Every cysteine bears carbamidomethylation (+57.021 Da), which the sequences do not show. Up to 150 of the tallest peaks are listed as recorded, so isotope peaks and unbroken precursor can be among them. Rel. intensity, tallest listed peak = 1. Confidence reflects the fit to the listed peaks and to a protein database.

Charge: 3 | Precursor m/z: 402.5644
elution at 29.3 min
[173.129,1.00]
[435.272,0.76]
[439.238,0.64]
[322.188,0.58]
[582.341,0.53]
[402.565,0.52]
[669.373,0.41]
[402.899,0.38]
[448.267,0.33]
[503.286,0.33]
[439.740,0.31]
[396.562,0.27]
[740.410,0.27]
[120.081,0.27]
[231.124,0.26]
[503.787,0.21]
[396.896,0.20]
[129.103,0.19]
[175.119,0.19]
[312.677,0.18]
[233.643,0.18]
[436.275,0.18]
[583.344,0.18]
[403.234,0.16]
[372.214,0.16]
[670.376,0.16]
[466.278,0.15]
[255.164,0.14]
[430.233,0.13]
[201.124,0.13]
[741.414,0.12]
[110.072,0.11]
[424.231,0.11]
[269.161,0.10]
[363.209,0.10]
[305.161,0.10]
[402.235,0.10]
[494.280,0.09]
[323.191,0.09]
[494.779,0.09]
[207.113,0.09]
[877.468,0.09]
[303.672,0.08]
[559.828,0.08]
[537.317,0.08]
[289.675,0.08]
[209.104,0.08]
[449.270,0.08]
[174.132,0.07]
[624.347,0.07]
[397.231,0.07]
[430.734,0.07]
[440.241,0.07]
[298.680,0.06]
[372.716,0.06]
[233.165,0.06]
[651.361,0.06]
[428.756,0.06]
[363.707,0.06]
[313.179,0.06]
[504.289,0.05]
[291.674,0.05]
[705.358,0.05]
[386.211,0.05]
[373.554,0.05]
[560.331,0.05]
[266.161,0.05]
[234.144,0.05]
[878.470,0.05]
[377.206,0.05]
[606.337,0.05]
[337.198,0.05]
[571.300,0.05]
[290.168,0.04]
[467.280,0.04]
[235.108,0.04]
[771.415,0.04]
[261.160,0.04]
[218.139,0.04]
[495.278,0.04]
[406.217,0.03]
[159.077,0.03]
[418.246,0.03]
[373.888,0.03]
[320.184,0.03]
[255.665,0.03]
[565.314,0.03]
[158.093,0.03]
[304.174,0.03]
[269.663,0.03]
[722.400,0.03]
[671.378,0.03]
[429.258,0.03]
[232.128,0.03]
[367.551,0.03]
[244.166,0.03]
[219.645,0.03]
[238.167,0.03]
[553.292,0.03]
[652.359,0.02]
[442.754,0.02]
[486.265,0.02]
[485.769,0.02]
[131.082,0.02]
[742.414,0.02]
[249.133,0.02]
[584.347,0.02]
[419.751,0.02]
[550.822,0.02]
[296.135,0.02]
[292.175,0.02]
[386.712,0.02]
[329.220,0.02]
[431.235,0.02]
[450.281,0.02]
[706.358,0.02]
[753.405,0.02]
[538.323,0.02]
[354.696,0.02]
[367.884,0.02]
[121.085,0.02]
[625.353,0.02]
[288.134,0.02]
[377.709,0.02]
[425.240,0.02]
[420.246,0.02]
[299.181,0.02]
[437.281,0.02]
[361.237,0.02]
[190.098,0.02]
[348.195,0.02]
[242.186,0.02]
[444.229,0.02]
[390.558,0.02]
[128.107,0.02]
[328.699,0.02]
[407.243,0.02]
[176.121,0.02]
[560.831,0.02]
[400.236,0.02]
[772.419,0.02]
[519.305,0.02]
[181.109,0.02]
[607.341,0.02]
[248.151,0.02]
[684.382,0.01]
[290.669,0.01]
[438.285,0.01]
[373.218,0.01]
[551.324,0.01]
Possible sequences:
#1 SLKHASFLFR - firm
Precursor neutral mass: 1204.671 Da; Residues whose order the peaks leave open: none
Interpreted peaks: 175.119: y(1); 322.188: y(2); 435.272: y(3); 218.139: y(3)(2+); 582.341: y(4); 291.674: y(4)(2+); 669.373: y(5); 740.410: y(6); 877.468: y(7); 439.238: y(7)(2+); 503.286: y(8)(2+); 559.828: y(9)(2+); 373.554: y(9)(3+); 201.124: b(2); 329.220: b(3); 466.278: b(4); 233.643: b(4)(2+); 537.317: b(5); 269.161: b(5)(2+); 624.347: b(6); 312.677: b(6)(2+); 771.415: b(7); 386.211: b(7)(2+); 442.754: b(8)(2+); 158.093: y(1)-17; 305.161: y(2)-17; 418.246: y(3)-17; 565.314: y(4)-17; 651.361: y(5)-18; 722.400: y(6)-18; 430.233: y(7)-18(2+); 494.280: y(8)-18(2+); 550.822: y(9)-18(2+); 448.267: b(4)-18; 519.305: b(5)-18; 606.337: b(6)-18; 303.672: b(6)-18(2+); 753.405: b(7)-18; 377.206: b(7)-18(2+); 173.129: a(2); 438.285: a(4); 396.562: precursor-18(3+); 402.565: precursor(3+); 131.082: internal AS-28; 159.077: internal AS; 181.109: internal HA-28; 207.113: internal SF-28; 209.104: internal HA; 233.165: internal FL-28; 235.108: internal SF; 238.167: internal KH-28; 242.186: internal LK; 261.160: internal FL; 266.161: internal KH; 296.135: internal HAS; 337.198: internal KHA; 348.195: internal SFL; 424.231: internal KHAS; 450.281: internal LKHA; 110.072: H immonium; 120.081: F immonium; 121.085: F immonium iso1; 174.132: a(2) iso1; 176.121: y(1) iso1; 234.144: b(4)(2+) iso1; 269.663: b(5)(2+) iso1; 292.175: y(4)(2+) iso1; 304.174: b(6)-18(2+) iso1; 313.179: b(6)(2+) iso1; 323.191: y(2) iso1; 373.888: y(9)(3+) iso1; 377.709: b(7)-18(2+) iso1; 386.712: b(7)(2+) iso1; 396.896: precursor-18(3+) iso1; 397.231: precursor-18(3+) iso2; 402.899: precursor(3+) iso1; 403.234: precursor(3+) iso2; 430.734: y(7)-18(2+) iso1; 431.235: y(7)-18(2+) iso2; 436.275: y(3) iso1; 437.281: y(3) iso2; 439.740: y(7)(2+) iso1; 440.241: y(7)(2+) iso2; 449.270: b(4)-18 iso1; 467.280: b(4) iso1; 494.779: y(8)-18(2+) iso1; 495.278: y(8)-18(2+) iso2; 503.787: y(8)(2+) iso1; 504.289: y(8)(2+) iso2; 538.323: b(5) iso1; 551.324: y(9)-18(2+) iso1; 560.331: y(9)(2+) iso1; 560.831: y(9)(2+) iso2; 583.344: y(4) iso1; 584.347: y(4) iso2; 607.341: b(6)-18 iso1; 625.353: b(6) iso1; 652.359: y(5)-18 iso1; 670.376: y(5) iso1; 671.378: y(5) iso2; 741.414: y(6) iso1; 742.414: y(6) iso2; 772.419: b(7) iso1; 878.470: y(7) iso1

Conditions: Recorded for this sample: run type: standard. MS/MS fragmentation: HCD. Source: synthetic peptides.